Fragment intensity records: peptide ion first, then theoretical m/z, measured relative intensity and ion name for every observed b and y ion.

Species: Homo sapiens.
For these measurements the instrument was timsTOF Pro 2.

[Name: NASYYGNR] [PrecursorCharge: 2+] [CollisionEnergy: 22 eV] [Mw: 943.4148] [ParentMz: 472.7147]
mass	Height	annotation
759.342	1000	y6
509.247	597	y4
672.310	557	y5
770.310	500	b7
830.379	443	y7

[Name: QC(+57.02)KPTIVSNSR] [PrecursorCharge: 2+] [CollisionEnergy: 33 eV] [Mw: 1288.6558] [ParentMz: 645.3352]
mass	Height	annotation
463.226	1000	y4
675.378	895	y6
776.426	852	y7
728.376	683	b6
417.191	605	b3
1001.574	535	y9
873.479	423	y8

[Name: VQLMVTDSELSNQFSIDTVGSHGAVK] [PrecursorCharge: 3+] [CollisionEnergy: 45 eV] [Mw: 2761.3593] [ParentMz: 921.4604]
mass	Height	annotation
341.218	1000	b3
823.910	668	y16²⁺
1083.579	610	y11
511.299	527	y5
655.352	477	y7
472.259	452	b4
855.468	390	y9
1170.611	382	y12
1146.061	365	y22²⁺
428.238	361	y9²⁺
571.327	340	b5
598.331	328	y6
1096.527	328	y21²⁺
1211.581	324	y23²⁺
1046.003	291	y20²⁺
970.495	282	y10
988.490	253	y19²⁺
672.375	232	b6
754.421	232	y8
1317.680	91	y13

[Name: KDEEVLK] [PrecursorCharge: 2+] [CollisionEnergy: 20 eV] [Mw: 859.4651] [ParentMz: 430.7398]
mass	Height	annotation
732.377	1000	y6
488.308	556	y4
617.350	551	y5
359.265	530	y3
714.367	329	b6
502.214	312	b4
601.283	295	b5
260.197	197	y2

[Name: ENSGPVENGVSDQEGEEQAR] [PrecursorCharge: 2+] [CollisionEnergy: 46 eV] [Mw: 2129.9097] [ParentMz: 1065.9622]
mass	Height	annotation
632.300	1000	y5
374.215	944	y3
689.321	819	y6
1061.449	535	y9
884.374	444	b9
1304.571	444	y12
946.422	431	y8
1148.481	417	y10
818.364	403	y7
1547.657	389	y14
1070.475	375	b11
827.353	299	b8
584.267	153	b6

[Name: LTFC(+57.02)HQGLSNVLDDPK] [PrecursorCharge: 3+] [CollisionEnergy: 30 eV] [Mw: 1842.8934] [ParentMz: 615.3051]
mass	Height	annotation
815.388	1000	y14²⁺
686.372	823	y6
661.839	683	y12²⁺
629.306	655	b11²⁺
800.875	639	b14²⁺
587.304	554	y5
800.415	474	y7
1158.536	470	b10
579.772	466	b10²⁺
865.912	458	y15²⁺
957.461	454	b8
244.166	385	y2
362.207	365	b3
359.193	317	y3
787.356	285	b6
1000.531	273	y9
474.219	265	y4
887.447	261	y8
1257.604	233	b11
1057.552	201	y10
844.377	181	b7
215.139	177	b2
522.238	112	b4
659.297	112	b5

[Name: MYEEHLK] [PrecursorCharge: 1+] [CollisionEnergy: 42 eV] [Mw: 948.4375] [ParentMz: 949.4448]
mass	Height	annotation
526.298	1000	y4
397.256	860	y3
424.154	688	b3
690.255	630	b5
655.341	414	y5
803.339	236	b6

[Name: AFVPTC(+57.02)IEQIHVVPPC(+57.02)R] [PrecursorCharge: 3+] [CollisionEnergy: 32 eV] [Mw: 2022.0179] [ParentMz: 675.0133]
mass	Height	annotation
853.429	1000	y14²⁺
529.255	640	y4
754.379	629	y12²⁺
628.324	561	y5
1234.636	460	y10
864.451	418	y7

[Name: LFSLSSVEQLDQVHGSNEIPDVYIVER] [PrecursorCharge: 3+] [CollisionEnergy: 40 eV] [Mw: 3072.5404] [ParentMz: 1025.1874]
mass	Height	annotation
495.766	1000	y8²⁺
1042.026	932	y18²⁺
348.192	898	b3
990.525	848	y8
679.377	822	y5
734.408	704	b7
1170.577	661	y20²⁺
991.509	508	b9
1407.201	373	y25²⁺

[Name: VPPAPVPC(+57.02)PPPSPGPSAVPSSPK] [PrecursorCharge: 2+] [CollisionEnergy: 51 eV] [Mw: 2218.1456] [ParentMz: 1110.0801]
mass	Height	annotation
1561.768	1000	y16
818.423	908	b8
365.218	808	b4
561.340	808	b6
1110.579	762	y12
462.271	639	b5
614.351	569	y6
1109.581	508	b11

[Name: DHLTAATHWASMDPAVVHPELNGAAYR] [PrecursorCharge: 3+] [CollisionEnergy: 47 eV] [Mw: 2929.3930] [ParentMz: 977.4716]
mass	Height	annotation
990.500	1000	y9
1042.505	987	y19²⁺
517.246	891	b9²⁺
719.314	891	b13²⁺
747.397	891	y14²⁺
480.257	846	y4
661.801	820	b12²⁺
1283.119	801	y24²⁺
651.321	782	y6
767.841	763	b14²⁺
253.093	756	b2
1197.568	724	b22²⁺
537.278	718	y5
949.465	686	y18²⁺
538.262	673	b5
338.182	660	y2
803.359	647	b15²⁺
564.283	615	y10²⁺
467.225	564	b4
1322.595	551	b12
1127.559	532	y10
764.405	500	y7
1104.522	487	b10
913.946	481	y17²⁺
710.347	417	b7
1232.595	417	y23²⁺
1033.485	404	b9
893.448	365	y8
1493.786	365	y14
1608.813	365	y15
366.177	359	b3
1226.628	308	y11
663.352	301	y12²⁺
852.894	282	b16²⁺
609.299	276	b6
847.406	263	b8

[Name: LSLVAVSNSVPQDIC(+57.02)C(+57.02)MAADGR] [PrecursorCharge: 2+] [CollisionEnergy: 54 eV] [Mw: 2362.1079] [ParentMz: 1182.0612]
mass	Height	annotation
484.313	1000	b5
489.242	754	y5
418.204	675	y4
784.456	607	b8
620.282	581	y6
413.276	560	b4
314.207	502	b3
583.381	497	b6
970.557	487	b10
670.413	471	b7
940.343	414	y8
1296.513	393	y11
780.313	304	y7
871.488	262	b9
1393.566	236	y12
1053.427	178	y9
1423.779	162	b14
347.167	47	y3

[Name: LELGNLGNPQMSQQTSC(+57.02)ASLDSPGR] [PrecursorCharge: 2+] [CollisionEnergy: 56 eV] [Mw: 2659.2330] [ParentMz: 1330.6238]
mass	Height	annotation
531.252	1000	y5
697.388	719	b7
416.225	593	y4
1150.516	551	y11
640.366	521	b6
1493.665	359	y14
1278.574	329	y12
1382.673	329	b13

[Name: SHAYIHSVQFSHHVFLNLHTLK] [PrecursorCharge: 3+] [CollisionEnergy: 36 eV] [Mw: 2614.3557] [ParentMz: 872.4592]
mass	Height	annotation
611.359	1000	y10²⁺
985.583	880	y8
796.374	850	b7
498.303	844	y4
1022.547	809	y17²⁺
459.199	749	b4
766.363	688	b13²⁺
1196.140	653	y20²⁺
296.135	569	b3
1170.569	509	b10
954.018	270	y16²⁺
572.283	258	b5